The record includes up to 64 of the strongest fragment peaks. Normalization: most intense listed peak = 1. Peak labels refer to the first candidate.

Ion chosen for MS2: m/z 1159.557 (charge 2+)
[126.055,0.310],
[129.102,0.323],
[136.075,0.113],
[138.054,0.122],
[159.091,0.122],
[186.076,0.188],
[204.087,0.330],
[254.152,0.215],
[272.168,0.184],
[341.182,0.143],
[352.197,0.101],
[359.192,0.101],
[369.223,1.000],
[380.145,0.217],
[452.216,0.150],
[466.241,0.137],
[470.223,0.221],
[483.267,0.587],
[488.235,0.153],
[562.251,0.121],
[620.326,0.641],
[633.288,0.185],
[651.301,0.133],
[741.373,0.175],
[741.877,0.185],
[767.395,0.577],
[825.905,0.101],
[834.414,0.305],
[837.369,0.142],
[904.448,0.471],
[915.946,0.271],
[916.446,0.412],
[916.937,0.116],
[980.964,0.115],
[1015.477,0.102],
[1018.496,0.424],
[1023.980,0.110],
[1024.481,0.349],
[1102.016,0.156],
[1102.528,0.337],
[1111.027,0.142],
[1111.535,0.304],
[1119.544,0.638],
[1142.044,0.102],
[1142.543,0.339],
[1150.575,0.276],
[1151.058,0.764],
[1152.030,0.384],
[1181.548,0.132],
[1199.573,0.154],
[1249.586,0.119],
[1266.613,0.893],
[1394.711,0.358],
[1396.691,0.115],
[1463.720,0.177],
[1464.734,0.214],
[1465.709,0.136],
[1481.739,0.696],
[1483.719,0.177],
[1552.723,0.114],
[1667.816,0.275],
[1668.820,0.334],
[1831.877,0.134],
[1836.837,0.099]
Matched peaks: y(2) at 272.168, y(3) at 369.223, y(4) at 483.267, y(5) at 620.326, y(6) at 767.395, y(7) at 904.448, y(8) at 1018.496, y(9) at 1119.544, y(10) at 1266.613, y(11) at 1394.711, y(12) at 1481.739, y(12) 2+ at 741.373, y(13) at 1667.816, y(13) 2+ at 834.414, y(14) 2+ at 915.946, b(4) at 359.192, b(5) at 488.235, b(6) at 651.301, b(7) at 837.369, b(10) at 1199.573, b(17) 2+ at 1023.980, y(3)-NH3 at 352.197, y(4)-NH3 at 466.241, y(10)-NH3 at 1249.586, y(12)-H2O at 1463.720, y(13)-NH3 2+ at 825.905, b(3)-H2O at 254.152, b(4)-H2O at 341.182, b(5)-H2O at 470.223, b(6)-H2O at 633.288, internal-SEY at 380.145, imm. Y at 136.075, imm. W at 159.091, y(12) 2+ isotope at 741.877, y(14) 2+ isotope at 916.446, y(12)-H2O isotope at 1464.734, y(13) isotope at 1668.820
Plausible peptides:
1. ASISEYWSKFTNHFHNPRP: 99%
PTMs: none
Monoisotopic mass: 2317.1028 Da
Explained intensity: 66%
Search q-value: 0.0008

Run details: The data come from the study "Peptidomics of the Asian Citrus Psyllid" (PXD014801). This one is from Diaphorina citri. These peptides were analyzed without prior protease digestion. The instrument used was Orbitrap Fusion Lumos.